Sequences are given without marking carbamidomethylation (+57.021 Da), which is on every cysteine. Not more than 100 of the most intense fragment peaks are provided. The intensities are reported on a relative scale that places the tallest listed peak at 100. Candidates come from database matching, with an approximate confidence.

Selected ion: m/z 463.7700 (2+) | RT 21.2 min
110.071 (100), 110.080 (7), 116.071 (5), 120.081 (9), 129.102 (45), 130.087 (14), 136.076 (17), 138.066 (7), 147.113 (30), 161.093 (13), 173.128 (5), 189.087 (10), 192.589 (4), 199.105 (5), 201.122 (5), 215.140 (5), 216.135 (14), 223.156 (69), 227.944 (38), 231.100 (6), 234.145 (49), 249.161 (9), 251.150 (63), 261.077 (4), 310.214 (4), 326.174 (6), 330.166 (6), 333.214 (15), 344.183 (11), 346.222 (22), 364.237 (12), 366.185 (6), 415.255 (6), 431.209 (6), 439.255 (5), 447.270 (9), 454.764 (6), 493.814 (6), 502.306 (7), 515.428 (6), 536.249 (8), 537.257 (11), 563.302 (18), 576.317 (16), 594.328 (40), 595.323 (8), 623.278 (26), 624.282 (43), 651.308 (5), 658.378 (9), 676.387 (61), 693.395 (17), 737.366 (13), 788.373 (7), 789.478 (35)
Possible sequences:
1. HLLTEVSK [99%]
Calculated mass: 925.5233 Da
Cleavages seen: 6 of 7
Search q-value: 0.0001
Protein: Activity-regulated cytoskeleton-associated protein (Arc, Q9WV31)
Residues: 48-55
Protein's organism: Mus musculus
Observed mass: 925.525 Da
Residues whose order the peaks leave open: T4-E5
Peak assignments: 110.07 -> Imm-H; 129.10 -> y1-H2O+; 130.09 -> y1-NH3+; 147.11 -> y1+; 215.14 -> int. LT; 216.14 -> y2-H2O+; 223.16 -> a2+; 231.10 -> int. TE; 234.15 -> y2+; 251.15 -> b2+; 326.17 -> int. LTE-H2O; 330.17 -> int. TEV; 333.21 -> y3+; 344.18 -> int. LTE; 346.22 -> b3-H2O+; 364.24 -> b3+; 447.27 -> b4-H2O+; 454.76 -> p-H2O++; 563.30 -> y5+; 576.32 -> b5-H2O+; 594.33 -> b5+; 658.38 -> y6-H2O+; 676.39 -> y6+; 693.40 -> b6+; 789.48 -> y7+

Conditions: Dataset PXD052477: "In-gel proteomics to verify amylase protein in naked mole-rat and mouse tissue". Species in the dataset: Mus musculus and Heterocephalus glaber. Conditions of this sample: extract: in-gel tryptic digest. The peptides result from digestion with trypsin. Note that the data were acquired on Orbitrap Exploris 480 with HCD fragmentation.